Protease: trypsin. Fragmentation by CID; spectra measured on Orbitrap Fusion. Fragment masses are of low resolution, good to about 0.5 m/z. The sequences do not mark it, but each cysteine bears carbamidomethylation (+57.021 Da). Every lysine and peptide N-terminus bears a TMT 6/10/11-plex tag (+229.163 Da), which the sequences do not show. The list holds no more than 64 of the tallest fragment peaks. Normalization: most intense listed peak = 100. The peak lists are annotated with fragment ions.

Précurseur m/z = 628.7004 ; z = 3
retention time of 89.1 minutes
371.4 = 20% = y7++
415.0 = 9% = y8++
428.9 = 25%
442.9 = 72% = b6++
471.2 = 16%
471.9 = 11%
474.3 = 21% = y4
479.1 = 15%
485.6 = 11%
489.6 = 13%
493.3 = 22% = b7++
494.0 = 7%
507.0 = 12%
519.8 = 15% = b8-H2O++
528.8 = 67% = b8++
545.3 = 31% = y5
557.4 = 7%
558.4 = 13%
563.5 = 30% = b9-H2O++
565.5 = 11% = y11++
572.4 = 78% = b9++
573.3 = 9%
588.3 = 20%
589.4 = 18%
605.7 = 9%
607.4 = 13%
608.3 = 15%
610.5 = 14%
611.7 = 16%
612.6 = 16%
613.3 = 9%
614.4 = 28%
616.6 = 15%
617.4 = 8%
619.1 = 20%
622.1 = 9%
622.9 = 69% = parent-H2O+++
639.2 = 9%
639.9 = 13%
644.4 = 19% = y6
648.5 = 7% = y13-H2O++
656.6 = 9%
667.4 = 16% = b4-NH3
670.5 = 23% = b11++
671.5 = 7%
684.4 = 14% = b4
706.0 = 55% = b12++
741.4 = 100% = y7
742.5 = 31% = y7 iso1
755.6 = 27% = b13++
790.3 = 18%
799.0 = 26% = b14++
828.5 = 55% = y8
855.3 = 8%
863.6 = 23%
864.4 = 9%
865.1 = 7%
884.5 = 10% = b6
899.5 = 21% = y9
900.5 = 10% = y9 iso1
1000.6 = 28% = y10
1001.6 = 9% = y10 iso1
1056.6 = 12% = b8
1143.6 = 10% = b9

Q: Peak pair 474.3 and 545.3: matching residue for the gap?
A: The gap equals 71.0 and corresponds to alanine (A), which has a residue mass of 71.0.

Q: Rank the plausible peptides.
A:
- RQGLAETASPVAVSLR, probability 0.99

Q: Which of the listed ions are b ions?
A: b4, b6, b7, b8, b9, b11, b12, b13 and b14.

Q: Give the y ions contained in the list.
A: y4, y5, y6, y7, y8, y9, y10 and y11.

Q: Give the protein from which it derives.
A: Pericentriolar material 1 protein (PCM1, Q15154), residues 853 to 868.